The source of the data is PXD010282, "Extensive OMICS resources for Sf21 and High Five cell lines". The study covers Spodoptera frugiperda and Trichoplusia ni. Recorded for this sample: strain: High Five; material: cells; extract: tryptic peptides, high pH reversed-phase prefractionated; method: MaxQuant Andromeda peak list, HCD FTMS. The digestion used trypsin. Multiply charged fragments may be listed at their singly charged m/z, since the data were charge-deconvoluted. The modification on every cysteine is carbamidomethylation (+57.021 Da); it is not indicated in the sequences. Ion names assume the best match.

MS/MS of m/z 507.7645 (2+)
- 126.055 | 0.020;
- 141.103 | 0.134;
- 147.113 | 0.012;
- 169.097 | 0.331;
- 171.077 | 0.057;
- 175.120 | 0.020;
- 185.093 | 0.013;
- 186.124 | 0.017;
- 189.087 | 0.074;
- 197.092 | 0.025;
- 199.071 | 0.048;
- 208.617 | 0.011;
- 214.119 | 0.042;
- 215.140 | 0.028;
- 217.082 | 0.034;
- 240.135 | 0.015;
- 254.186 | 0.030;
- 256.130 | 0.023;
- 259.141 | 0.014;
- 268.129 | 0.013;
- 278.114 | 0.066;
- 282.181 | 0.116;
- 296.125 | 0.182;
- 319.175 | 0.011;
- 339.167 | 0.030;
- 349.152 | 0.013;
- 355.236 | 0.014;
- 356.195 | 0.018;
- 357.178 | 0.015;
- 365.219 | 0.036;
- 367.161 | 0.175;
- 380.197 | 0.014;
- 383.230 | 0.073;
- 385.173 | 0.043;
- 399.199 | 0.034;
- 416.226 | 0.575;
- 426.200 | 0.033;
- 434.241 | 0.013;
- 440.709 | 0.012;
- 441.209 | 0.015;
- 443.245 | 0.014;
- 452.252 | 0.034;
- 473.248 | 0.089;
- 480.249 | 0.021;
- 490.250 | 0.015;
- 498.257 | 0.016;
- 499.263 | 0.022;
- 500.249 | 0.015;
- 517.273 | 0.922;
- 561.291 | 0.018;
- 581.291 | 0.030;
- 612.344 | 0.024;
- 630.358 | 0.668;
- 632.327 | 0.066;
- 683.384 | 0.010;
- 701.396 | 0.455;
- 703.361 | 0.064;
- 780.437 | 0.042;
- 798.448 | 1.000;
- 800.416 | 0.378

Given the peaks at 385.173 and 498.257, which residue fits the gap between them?
Gap of 113.084 observed, consistent with residue mass 113.084 for leucine or isoleucine (L/I).

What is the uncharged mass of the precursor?
1013.514 Da [(m/z − 1.00728) × 2].

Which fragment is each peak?
* 175.120 = y1 +R
* 319.175 = y3 +SG
* 416.226 = y4 +P
* 517.273 = y5 +T
* 259.141 = y5++
* 630.358 = y6 +I
* 701.396 = y7 +A
* 798.448 = y8 +P
* 443.245 = y9++ +S
* 217.082 = b2 +ES
* 385.173 = b4 +PA
* 498.257 = b5 +I
* 399.199 = y4-NH3
* 499.263 = y5-H2O
* 500.249 = y5-NH3
* 612.344 = y6-H2O
* 683.384 = y7-H2O
* 780.437 = y8-H2O
* 434.241 = y9-H2O++
* 199.071 = b2-H2O
* 296.125 = b3-H2O
* 367.161 = b4-H2O
* 480.249 = b5-H2O
* 581.291 = b6-H2O
* 189.087 = a2
* 357.178 = a4
* 141.103 = int PA-CO
* 169.097 = int PA
* 185.093 = int SP
* 215.140 = int IT
* 256.130 = int SPA
* 282.181 = int PAI
* 383.230 = int PAIT

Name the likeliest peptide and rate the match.
1. ESPAITPSGR [0.99]

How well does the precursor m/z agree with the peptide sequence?
The expected m/z is 507.7644, making the error +0.3 ppm.

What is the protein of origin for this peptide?
Uncharacterized protein LOC113498436 isoform X1 (LOC113498436, A0A7E5W1Q2, Trichoplusia ni), residues 338 to 347.

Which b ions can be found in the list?
b2, b4 and b5.

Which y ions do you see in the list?
y1, y3, y4, y5, y6, y7, y8 and y9.